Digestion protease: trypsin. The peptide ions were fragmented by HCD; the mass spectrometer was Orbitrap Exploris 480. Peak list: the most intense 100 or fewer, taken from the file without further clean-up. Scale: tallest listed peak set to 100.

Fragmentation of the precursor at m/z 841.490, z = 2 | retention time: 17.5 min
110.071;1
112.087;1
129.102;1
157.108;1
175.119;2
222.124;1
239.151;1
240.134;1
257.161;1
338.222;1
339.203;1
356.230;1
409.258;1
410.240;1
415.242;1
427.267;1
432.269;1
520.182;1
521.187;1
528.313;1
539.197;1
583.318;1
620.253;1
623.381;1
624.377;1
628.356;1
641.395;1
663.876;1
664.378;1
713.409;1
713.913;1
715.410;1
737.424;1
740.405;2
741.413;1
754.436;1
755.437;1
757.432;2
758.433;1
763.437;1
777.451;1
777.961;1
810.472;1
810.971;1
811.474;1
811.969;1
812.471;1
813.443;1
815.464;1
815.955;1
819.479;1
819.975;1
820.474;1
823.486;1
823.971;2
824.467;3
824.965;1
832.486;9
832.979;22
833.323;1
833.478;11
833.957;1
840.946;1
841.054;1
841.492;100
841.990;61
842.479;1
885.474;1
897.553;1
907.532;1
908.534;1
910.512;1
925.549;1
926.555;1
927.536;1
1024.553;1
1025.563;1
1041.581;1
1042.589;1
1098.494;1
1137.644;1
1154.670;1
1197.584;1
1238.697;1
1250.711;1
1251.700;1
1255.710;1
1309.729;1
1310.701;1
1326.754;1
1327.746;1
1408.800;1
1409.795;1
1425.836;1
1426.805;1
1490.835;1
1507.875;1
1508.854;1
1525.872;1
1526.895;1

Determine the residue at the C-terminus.
That is arginine (R).

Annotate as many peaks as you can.
immonium R-NH3 (112.09) | y1-H2O (157.11) | y1 (175.12) | b2-H2O (239.15) | b2-NH3 (240.13) | b2 (257.16) | b3-H2O (338.22) | b3-NH3 (339.20) | b3 (356.23) | b4-H2O (409.26) | b4-NH3 (410.24) | y3-NH3 (415.24) | b4 (427.27) | y3 (432.27) | b5 (528.31) | int(PVETR) (583.32) | b6-H2O (623.38) | b6-NH3 (624.38) | y11++ (628.36) | b6 (641.40) | y12++ (663.88) | y12++ M+1 (664.38) | y13++ (713.41) | y13++ M+1 (713.91) | b7-H2O (737.42) | y6-NH3 (740.41) | y6-NH3 M+1 (741.41) | b14++ (754.44) | b7 (755.44) | y6 (757.43) | y6 M+1 (758.43) | y14++ (777.45) | precursor-H2O++ (832.49) | precursor-NH3++ (832.98) | precursor-NH3++ M+1 (833.48) | precursor++ (841.49) | precursor++ M+1 (841.99) | a9 (897.55) | b9-H2O (907.53) | b9-NH3 (908.53) | y8-NH3 (910.51) | b9 (925.55) | b9 M+1 (926.56) | y8 (927.54) | y9-NH3 (1024.55) | y9-NH3 M+1 (1025.56) | y9 (1041.58) | y9 M+1 (1042.59) | y10-NH3 (1137.64) | y10 (1154.67) | y11-NH3 (1238.70) | b12 (1250.71) | y11 (1255.71) | y12-NH3 (1309.73) | y12 (1326.75) | y12 M+1 (1327.75) | y13-NH3 (1408.80) | y13-NH3 M+1 (1409.80) | y13 (1425.84) | b14-NH3 (1490.84) | b14 (1507.88)

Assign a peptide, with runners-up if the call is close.
QKVATLNGIPVETRR (confidence 0.99)